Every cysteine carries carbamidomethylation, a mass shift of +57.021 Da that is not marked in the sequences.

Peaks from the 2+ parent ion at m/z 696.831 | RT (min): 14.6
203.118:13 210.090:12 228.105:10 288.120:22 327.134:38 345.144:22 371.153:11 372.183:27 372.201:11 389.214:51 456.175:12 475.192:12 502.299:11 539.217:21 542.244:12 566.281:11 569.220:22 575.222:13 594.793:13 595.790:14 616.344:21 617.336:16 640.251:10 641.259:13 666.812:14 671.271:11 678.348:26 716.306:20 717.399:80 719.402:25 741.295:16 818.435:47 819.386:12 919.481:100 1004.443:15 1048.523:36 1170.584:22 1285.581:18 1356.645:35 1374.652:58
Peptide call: ADGTETTTNLNQK [99%]
Mods: none; Calculated monoisotopic mass: 1391.6529 Da; Matched intensity: 55%; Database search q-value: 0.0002; Measured neutral mass: 1391.647 Da
Fragment ions: 288.120: internal GTE, 327.134: b4-H2O, 345.144: b4, 372.183: y3-NH3, 389.214: y3, 456.175: b5-H2O, 502.299: y4, 566.281: y10-H2O++, 575.222: b6, 594.793: y11-H2O++, 616.344: y5, 717.399: y6, 818.435: y7, 919.481: y8, 1004.443: b10, 1048.523: y9

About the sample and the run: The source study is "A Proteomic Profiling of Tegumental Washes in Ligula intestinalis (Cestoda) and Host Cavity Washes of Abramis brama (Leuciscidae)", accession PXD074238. Washes in PBS with protease inhibitors; SDS lysis, TCEP reduction, chloroacetamide alkylation, S-Trap trypsin digestion; nano-LC on Aurora C18 column, 70-min gradient; timsTOF Pro positive-mode DDA-PASEF. Experimental condition: extract: PBS wash with protease inhibitors. Digest: trypsin. Acquisition was done on timsTOF Pro.